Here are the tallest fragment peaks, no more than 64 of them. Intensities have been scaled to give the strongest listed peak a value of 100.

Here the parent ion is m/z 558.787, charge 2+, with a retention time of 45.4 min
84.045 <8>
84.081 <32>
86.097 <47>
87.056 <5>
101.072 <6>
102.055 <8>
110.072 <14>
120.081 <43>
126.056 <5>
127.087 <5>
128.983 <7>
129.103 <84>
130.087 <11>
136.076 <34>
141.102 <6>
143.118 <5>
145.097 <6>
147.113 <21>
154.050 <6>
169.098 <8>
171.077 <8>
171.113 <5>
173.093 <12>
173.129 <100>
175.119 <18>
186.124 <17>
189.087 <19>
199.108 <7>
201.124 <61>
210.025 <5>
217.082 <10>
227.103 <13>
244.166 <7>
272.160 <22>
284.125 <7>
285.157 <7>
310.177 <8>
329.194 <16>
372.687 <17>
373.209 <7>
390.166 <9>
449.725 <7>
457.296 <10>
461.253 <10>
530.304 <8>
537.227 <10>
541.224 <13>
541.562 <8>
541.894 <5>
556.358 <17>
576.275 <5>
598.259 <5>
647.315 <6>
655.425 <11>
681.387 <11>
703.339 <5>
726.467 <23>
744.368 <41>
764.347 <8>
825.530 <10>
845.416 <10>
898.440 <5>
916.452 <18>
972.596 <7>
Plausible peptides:
1. SLATPADWQK (prob. 99%)
Elemental formula: C50H77N13O16; Theoretical neutral mass: 1115.5611 Da; Explained intensity: 59%; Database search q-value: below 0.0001; Protein: Glutathione peroxidase (GPX, D8LHH9)
Fragment assignments: 147.113 y(1) | 461.253 y(3) | 576.275 y(4) | 647.315 y(5) | 744.368 y(6) | 372.687 y(6)^2 | 845.416 y(7) | 916.452 y(8) | 201.124 b(2) | 272.160 b(3) | 373.209 b(4) | 129.103 y(1)-H2O | 130.087 y(1)-NH3 | 898.440 y(8)-H2O | 449.725 y(8)-H2O^2 | 173.129 a(2) | 244.166 a(3) | 141.102 int(PA-CO) | 145.097 int(AT-CO) | 169.098 int(PA) | 171.113 int(TP-CO) | 173.093 int(AT) | 199.108 int(TP) | 284.125 int(PAD) | 598.259 int(PADWQ) | 84.045 imm. Q-NH3 | 84.081 imm. K-NH3 | 86.097 imm. L/I | 101.072 imm. Q

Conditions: Sample origin: Ectocarpus siliculosus. Sample conditions: strain: Ec32; material: histones from isolated nuclei; extract: acid-extracted histones, SDS-PAGE gel band, protease digest. Protease used: trypsin. Mass spectrometer Q Exactive HF-X, fragmentation HCD.